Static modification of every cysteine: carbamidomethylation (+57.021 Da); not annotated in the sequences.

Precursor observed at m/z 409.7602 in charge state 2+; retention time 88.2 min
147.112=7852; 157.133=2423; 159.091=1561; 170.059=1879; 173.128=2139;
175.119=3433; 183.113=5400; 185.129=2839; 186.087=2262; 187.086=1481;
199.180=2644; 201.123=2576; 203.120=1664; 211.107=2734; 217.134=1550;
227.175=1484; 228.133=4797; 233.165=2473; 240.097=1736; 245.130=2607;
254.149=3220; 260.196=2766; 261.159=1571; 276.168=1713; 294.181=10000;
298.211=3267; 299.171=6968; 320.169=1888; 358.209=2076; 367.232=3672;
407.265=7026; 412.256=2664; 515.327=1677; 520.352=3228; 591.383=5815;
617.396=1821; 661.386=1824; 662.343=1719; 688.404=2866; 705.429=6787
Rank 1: LNAILFK
Estimated confidence: 99%
Mods: none
Elemental formula: C40H67N9O9
Theoretical neutral mass: 817.5062 Da
Precursor error: -0.4 ppm
Bonds covered: 6 of 6
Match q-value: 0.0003
Species: Homo sapiens
Stretches of unproven order: none
Fragment matches: 147.112 y1 | 157.133 int AI-28 | 185.129 int AI | 186.087 int NA | 199.180 int IL-28 | 211.107 b2-17 | 227.175 int IL | 228.133 b2 | 233.165 int LF-28 | 261.159 int LF | 276.168 y2-18 | 294.181 y2 | 298.211 int AIL | 299.171 b3 | 407.265 y3 | 412.256 b4 | 520.352 y4 | 591.383 y5 | 688.404 y6-17 | 705.429 y6

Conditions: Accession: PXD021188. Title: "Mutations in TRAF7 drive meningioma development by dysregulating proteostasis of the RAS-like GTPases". The sample comes from Homo sapiens. Sample details: material: primary meningeal cells; extract: tryptic digest, total proteome. The protein sample was treated with trypsin for digestion. Mass spectrometer used: Q Exactive HF.